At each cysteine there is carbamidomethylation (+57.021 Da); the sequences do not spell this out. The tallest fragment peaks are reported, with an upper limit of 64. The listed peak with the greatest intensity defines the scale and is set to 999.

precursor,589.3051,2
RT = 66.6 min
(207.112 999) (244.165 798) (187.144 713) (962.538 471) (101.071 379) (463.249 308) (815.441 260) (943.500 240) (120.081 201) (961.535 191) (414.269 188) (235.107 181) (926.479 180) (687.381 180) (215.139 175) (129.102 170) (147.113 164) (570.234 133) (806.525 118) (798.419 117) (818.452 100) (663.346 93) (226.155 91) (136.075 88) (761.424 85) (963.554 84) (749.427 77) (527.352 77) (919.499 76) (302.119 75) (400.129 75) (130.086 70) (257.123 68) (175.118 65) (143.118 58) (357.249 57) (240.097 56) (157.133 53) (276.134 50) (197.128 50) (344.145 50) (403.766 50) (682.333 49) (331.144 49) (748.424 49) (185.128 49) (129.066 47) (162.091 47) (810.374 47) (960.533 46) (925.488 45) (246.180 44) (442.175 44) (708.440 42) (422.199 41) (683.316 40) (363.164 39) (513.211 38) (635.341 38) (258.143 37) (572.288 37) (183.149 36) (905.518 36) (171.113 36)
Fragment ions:
mz,ion
207.11,a2
244.17,y2
101.07,Imm-Q
815.44,y7
943.50,y8
120.08,Imm-F
414.27,y4
235.11,b2
926.48,y8-NH3
687.38,y6
129.10,y1-H2O
147.11,y1
798.42,y7-NH3
226.16,y2-H2O
527.35,y5
130.09,y1-NH3
257.12,internal QQ
143.12,internal LG-CO
357.25,y3
276.13,internal FQ
331.14,internal CLG
363.16,b3
171.11,internal LG
Best candidate: SFQQCLGLPK
Match probability: 99%
Mods: only the fixed ones
Theoretical neutral mass: 1176.5961 Da
Intensity explained: 54%
Backbone bonds with an ion: 8 of 9
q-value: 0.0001

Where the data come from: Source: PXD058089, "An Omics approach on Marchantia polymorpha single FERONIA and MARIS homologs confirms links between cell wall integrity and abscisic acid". Organism(s): Marchantia polymorpha. The sample: run type: fraction series; material: thallus with rhizoids; pooled conditions: Tak-1, Tak-2, Mpfer-1, Mpmri-1; extract: strong cation exchange fractionation; fraction: SCX fraction 6. The digest was prepared with trypsin. Run on Q Exactive Plus, fragmented with HCD.